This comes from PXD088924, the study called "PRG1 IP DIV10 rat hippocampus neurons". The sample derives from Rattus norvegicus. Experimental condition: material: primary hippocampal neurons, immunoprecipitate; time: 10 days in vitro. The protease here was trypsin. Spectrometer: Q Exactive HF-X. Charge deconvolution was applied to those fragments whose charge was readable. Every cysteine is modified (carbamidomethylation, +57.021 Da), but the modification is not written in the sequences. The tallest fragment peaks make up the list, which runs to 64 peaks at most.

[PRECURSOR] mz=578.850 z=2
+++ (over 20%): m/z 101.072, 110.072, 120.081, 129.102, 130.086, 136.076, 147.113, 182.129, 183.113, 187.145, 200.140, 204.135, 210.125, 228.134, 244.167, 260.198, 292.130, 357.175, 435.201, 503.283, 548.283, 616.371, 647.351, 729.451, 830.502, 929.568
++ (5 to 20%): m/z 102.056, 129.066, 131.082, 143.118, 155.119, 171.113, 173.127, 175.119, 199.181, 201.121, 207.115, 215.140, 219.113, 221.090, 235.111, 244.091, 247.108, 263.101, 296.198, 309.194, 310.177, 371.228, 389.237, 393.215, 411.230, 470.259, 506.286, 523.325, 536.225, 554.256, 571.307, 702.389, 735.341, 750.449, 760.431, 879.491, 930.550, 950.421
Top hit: QVVTLLNELK [confident, 99%]
Formula: C52H93N13O16; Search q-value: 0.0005; Stretches of unproven order: Q1-V2
Marked peaks: 147.113 (y1+), 260.198 (y2+), 389.237 (y3+), 503.283 (y4+), 616.371 (y5+), 729.451 (y6+), 830.502 (y7+), 929.568 (y8+), 228.134 (b2+), 129.102 (y1-H2O+), 130.086 (y1-NH3+), 371.228 (y3-H2O+), 210.125 (b2-H2O+), 309.194 (b3-H2O+), 310.177 (b3-NH3+), 523.325 (b5-H2O+), 750.449 (b7-H2O+), 879.491 (b8-H2O+), 101.072 (a1+), 200.140 (a2+), 357.175 (internal LNE), 470.259 (internal LLNE), 102.056 (Imm-E)